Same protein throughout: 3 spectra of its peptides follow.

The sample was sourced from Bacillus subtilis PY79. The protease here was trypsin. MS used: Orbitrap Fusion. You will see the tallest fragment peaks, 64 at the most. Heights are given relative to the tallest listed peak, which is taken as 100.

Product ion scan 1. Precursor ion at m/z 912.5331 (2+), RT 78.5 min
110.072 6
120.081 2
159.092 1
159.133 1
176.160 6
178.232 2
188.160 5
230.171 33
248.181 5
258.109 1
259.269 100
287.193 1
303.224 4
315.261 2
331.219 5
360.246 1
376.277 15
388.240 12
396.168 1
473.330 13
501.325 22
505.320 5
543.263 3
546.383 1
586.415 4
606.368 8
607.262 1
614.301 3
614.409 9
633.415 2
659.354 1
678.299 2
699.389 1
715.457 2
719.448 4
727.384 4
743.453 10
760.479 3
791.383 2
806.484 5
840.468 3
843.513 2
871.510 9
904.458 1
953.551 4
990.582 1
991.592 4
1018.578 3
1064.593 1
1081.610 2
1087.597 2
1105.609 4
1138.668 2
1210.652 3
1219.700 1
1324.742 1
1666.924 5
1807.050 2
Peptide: [TMT6plex]-TGLIEQFSLTEK[TMT6plex] 0.99
Ion assignments:
110.072 6 ?
120.081 2 immonium F
159.092 1 ?
159.133 1 ?
176.160 6 ?
178.232 2 ?
188.160 5 ?
230.171 33 tag ion
248.181 5 ?
258.109 1 ?
259.269 100 ?
287.193 1 ?
303.224 4 a1
315.261 2 ?
331.219 5 b1
360.246 1 a2
376.277 15 y1
388.240 12 b2
396.168 1 ?
473.330 13 a3
501.325 22 b3
505.320 5 y2
543.263 3 ?
546.383 1 ?
586.415 4 a4
606.368 8 y3
607.262 1 ?
614.301 3 ?
614.409 9 b4
633.415 2 ?
659.354 1 ?
678.299 2 ?
699.389 1 ?
715.457 2 a5
719.448 4 y4
727.384 4 ?
743.453 10 b5
760.479 3 ?
791.383 2 ?
806.484 5 y5
840.468 3 ?
843.513 2 a6
871.510 9 b6
904.458 1 ?
953.551 4 y6
990.582 1 a7
991.592 4 ?
1018.578 3 b7
1064.593 1 y7-NH3
1081.610 2 y7
1087.597 2 b8-H2O
1105.609 4 b8
1138.668 2 ?
1210.652 3 y8
1219.700 1 ?
1324.742 1 ?
1666.924 5 ?
1807.050 2 ?

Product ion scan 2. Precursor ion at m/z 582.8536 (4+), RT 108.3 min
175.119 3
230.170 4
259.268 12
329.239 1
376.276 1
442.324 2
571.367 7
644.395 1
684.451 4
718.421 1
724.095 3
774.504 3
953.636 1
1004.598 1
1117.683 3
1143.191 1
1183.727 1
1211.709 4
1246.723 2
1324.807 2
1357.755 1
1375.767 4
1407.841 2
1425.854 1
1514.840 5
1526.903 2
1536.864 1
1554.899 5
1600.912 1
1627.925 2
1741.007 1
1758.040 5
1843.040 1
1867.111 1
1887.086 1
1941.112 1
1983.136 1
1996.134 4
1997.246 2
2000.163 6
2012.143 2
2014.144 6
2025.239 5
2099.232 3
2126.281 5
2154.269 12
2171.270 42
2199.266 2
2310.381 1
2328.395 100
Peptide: [TMT6plex]-VLEIIREELTEIK[TMT6plex]ER 0.99
Ion assignments:
175.119 3 y1
230.170 4 tag ion
259.268 12 ?
329.239 1 b1
376.276 1 ?
442.324 2 b2
571.367 7 b3
644.395 1 y3-NH3
684.451 4 b4
718.421 1 ?
724.095 3 ?
774.504 3 y4
953.636 1 b6
1004.598 1 y6
1117.683 3 y7
1143.191 1 ?
1183.727 1 ?
1211.709 4 ?
1246.723 2 y8
1324.807 2 b9
1357.755 1 y9-H2O
1375.767 4 y9
1407.841 2 b10-H2O
1425.854 1 b10
1514.840 5 y10-NH3
1526.903 2 a11
1536.864 1 ?
1554.899 5 b11
1600.912 1 ?
1627.925 2 y11-NH3
1741.007 1 y12-NH3
1758.040 5 y12
1843.040 1 ?
1867.111 1 ?
1887.086 1 y13
1941.112 1 ?
1983.136 1 y14-NH3
1996.134 4 ?
1997.246 2 a13
2000.163 6 y14
2012.143 2 ?
2014.144 6 ?
2025.239 5 b13
2099.232 3 ?
2126.281 5 a14
2154.269 12 b14
2171.270 42 ?
2199.266 2 ?
2310.381 1 ?
2328.395 100 precursor

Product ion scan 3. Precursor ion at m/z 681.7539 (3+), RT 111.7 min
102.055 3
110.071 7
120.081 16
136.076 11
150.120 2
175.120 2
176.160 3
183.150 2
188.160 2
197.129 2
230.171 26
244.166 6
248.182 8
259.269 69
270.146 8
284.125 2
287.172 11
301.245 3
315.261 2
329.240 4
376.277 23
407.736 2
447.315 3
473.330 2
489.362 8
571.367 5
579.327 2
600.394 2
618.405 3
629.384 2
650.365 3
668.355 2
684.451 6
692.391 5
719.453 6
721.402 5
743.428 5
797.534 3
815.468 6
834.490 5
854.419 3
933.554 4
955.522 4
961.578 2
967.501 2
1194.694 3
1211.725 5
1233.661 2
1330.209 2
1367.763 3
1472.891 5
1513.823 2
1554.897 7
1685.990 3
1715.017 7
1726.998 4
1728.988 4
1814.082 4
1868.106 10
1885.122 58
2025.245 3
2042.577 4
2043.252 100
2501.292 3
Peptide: [TMT6plex]-VLEIIREELTEIK[TMT6plex] 0.99
Ion assignments:
102.055 3 immonium E
110.071 7 ?
120.081 16 ?
136.076 11 ?
150.120 2 ?
175.120 2 ?
176.160 3 ?
183.150 2 ?
188.160 2 ?
197.129 2 ?
230.171 26 tag ion
244.166 6 ?
248.182 8 ?
259.269 69 ?
270.146 8 ?
284.125 2 ?
287.172 11 ?
301.245 3 a1
315.261 2 ?
329.240 4 b1
376.277 23 y1
407.736 2 ?
447.315 3 ?
473.330 2 ?
489.362 8 y2
571.367 5 b3
579.327 2 ?
600.394 2 y3-H2O
618.405 3 y3
629.384 2 ?
650.365 3 ?
668.355 2 ?
684.451 6 b4
692.391 5 ?
719.453 6 y4
721.402 5 ?
743.428 5 ?
797.534 3 b5
815.468 6 ?
834.490 5 b12^2
854.419 3 ?
933.554 4 ?
955.522 4 ?
961.578 2 y6
967.501 2 ?
1194.694 3 b8-NH3
1211.725 5 b8
1233.661 2 ?
1330.209 2 ?
1367.763 3 ?
1472.891 5 y10
1513.823 2 ?
1554.897 7 b11
1685.990 3 ?
1715.017 7 y12
1726.998 4 ?
1728.988 4 ?
1814.082 4 ?
1868.106 10 ?
1885.122 58 ?
2025.245 3 ?
2042.577 4 ?
2043.252 100 precursor
2501.292 3 ?

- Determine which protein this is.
  DNA gyrase subunit A (gyrA, P05653).

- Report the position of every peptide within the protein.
  TGLIEQFSLTEK (408-419), VLEIIREELTEIK (464-476), VLEIIREELTEIKER (464-478).

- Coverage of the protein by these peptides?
  Out of 821 residues, 27; that is 3%.